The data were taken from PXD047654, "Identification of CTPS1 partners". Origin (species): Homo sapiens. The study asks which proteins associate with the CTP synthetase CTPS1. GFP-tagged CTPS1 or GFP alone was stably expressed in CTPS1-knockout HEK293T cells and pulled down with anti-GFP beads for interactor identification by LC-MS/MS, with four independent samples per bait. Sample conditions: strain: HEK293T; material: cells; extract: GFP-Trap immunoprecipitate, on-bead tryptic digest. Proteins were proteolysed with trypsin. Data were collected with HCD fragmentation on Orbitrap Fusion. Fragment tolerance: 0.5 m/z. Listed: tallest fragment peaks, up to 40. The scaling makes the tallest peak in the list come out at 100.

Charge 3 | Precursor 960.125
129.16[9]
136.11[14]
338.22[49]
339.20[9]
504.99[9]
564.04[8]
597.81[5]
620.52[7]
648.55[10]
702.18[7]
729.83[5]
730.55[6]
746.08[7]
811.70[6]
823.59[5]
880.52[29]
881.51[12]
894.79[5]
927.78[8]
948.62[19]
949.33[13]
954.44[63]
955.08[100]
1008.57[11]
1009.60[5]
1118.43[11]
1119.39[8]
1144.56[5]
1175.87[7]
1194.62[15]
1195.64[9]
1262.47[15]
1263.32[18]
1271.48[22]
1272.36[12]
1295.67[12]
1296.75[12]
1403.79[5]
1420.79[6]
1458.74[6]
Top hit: QGTEIDGRSISLYYTGEKGQNQDYR
ID confidence: 99%
Lower-ranked matches: none close
Mods: none
Molecular formula: C122H188N36O45
Backbone bonds with an ion: 11 of 24
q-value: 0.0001
From protein: Nucleolin (NCL, P19338)
Position in protein: 450-474
Protein's organism: Homo sapiens
Residues whose order the peaks leave open: Q1-I5, G7-S11, G16-E17, Q20-D23, Y24-R25
Ion assignments:
129.16[9] = none
136.11[14] = Imm-Y
338.22[49] = y2+
339.20[9] = none
504.99[9] = y8++
564.04[8] = b11-H2O++
597.81[5] = y10++
620.52[7] = b12-H2O++
648.55[10] = y11++
702.18[7] = none
729.83[5] = y12++
730.55[6] = none
746.08[7] = y19+++
811.70[6] = y13++
823.59[5] = y6+
880.52[29] = y7+
881.51[12] = y7+ M+1
894.79[5] = none
927.78[8] = none
948.62[19] = none
949.33[13] = none
954.44[63] = parent-H2O+++
955.08[100] = none
1008.57[11] = y8+
1009.60[5] = y8+ M+1
1118.43[11] = y19++
1119.39[8] = none
1144.56[5] = b11+
1175.87[7] = y20++
1194.62[15] = y10+
1195.64[9] = y10+ M+1
1262.47[15] = b23-H2O++ or b23-NH3++
1263.32[18] = none
1271.48[22] = b23++
1272.36[12] = none
1295.67[12] = y11+
1296.75[12] = none
1403.79[5] = b13-NH3+
1420.79[6] = b13+
1458.74[6] = y12+